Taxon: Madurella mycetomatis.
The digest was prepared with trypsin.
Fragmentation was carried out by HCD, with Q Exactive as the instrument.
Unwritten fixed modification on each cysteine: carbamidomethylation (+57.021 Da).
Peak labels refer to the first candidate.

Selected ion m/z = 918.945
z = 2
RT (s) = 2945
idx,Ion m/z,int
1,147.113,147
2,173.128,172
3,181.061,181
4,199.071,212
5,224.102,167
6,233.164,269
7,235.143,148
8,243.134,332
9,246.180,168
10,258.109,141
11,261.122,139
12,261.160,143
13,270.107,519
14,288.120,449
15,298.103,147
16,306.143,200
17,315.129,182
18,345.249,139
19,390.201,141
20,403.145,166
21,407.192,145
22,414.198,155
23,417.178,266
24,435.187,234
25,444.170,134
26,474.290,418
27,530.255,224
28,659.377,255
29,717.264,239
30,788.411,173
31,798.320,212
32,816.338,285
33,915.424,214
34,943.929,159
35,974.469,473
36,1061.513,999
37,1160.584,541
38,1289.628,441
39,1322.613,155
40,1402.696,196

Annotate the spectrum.
147.113 = y1 | 199.071 = b2-H2O | 233.164 = internal-FL-CO | 243.134 = internal-LE | 246.180 = y2 | 258.109 = internal-QE | 261.160 = internal-FL | 270.107 = b3-H2O | 288.120 = b3 | 306.143 = internal-SAF | 315.129 = internal-EGQ | 345.249 = y3 | 390.201 = internal-FLE | 403.145 = internal-SGEE | 407.192 = a4 | 414.198 = internal-GQEV | 417.178 = b4-H2O | 435.187 = b4 | 444.170 = internal-EEGQ | 474.290 = y4 | 530.255 = b5-H2O | 659.377 = y6 | 788.411 = y7 | 974.469 = y9 | 1061.513 = y10 | 1160.584 = y11 | 1289.628 = y12 | 1402.696 = y13

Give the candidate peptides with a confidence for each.
1. ESAFLEVSGEEGQEVVK, 0.99